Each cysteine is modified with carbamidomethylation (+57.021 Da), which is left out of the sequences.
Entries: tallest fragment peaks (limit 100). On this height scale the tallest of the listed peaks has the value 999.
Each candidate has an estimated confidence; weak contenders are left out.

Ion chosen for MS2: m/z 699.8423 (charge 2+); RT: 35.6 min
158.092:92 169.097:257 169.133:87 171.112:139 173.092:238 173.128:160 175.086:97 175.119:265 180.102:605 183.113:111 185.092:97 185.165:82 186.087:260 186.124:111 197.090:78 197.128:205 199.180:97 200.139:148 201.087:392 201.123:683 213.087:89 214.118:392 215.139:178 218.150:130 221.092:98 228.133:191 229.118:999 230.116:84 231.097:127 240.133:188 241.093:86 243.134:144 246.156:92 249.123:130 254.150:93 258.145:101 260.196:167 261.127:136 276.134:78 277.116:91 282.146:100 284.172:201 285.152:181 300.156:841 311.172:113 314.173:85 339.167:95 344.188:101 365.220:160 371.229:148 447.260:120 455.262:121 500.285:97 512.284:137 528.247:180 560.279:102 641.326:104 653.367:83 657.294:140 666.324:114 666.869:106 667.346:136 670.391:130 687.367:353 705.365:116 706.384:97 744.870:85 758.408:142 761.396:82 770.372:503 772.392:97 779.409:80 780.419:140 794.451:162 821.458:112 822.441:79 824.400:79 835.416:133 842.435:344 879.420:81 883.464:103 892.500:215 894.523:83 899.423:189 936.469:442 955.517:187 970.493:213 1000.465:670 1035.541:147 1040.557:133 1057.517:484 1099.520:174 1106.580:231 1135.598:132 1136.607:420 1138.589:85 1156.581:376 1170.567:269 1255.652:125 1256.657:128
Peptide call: VEAVTELESM[Oxidation]FK
Conf.: confident, 99%
Modified residues: oxidation on M10; Error: -3.4 ppm; Residues the ladder does not order: V1-E2, S9-K12
Peak labels: 201.123 [a2]; 229.118 [b2]; 282.146 [b3-H2O]; 300.156 [b3]; 528.247 [y4]; 657.294 [y5]; 770.372 [y6]; 835.416 [y7-CH4SO]; 899.423 [y7]; 936.469 [y8-CH4SO]; 1000.465 [y8]; 1035.541 [y9-CH4SO]; 1099.520 [y9]; 1170.567 [y10]
Probably mixed in: VNANIGNSAVVSSIEEEVHK, 3+, precursor 699.36. Ions: 214.118 [b2]; 284.172 [y2]; 512.284 [b5]; 641.326 [y5]; 1057.517 [y9]; 1156.581 [y10]; 1255.652 [y11]

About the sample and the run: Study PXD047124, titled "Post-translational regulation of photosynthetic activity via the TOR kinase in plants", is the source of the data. This sample is of Nicotiana benthamiana origin. Proteins were digested with trypsin. The instrument in this experiment was Q Exactive; ions were fragmented by HCD.